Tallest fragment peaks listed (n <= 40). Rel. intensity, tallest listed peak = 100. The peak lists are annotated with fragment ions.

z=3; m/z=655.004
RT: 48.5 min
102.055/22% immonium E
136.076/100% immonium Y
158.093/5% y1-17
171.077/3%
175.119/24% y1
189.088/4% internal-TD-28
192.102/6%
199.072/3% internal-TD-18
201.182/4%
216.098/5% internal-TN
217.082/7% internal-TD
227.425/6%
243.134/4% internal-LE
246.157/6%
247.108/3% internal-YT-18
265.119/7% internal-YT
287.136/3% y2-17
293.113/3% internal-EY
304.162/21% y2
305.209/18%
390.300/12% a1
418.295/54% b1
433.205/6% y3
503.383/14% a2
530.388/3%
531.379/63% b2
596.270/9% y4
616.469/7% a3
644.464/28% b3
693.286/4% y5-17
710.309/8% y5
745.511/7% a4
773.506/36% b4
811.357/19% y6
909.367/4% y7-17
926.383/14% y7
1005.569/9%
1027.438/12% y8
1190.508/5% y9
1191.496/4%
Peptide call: [+304.2054]-LLLEYTDTNYEER
Match probability: 0.99
Also possible: none found
Modified residues: an iTRAQ 8-plex tag on the N-terminus
Molecular formula: C80[13C]7H135N20[15N]O30
Calculated monoisotopic mass: 1961.9889 Da
Cleavages seen: 12 of 12
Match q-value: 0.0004

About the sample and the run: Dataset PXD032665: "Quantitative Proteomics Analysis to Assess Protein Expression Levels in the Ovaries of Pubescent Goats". Sampled organism(s): Capra hircus. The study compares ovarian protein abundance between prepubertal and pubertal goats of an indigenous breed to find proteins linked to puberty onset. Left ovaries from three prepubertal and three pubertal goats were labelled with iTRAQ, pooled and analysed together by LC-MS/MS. Conditions of this sample: strain: Anhui white goat; material: ovary; itraq mix: prepubertal and pubertal ovaries. The protease used was trypsin. Recorded on Q Exactive HF.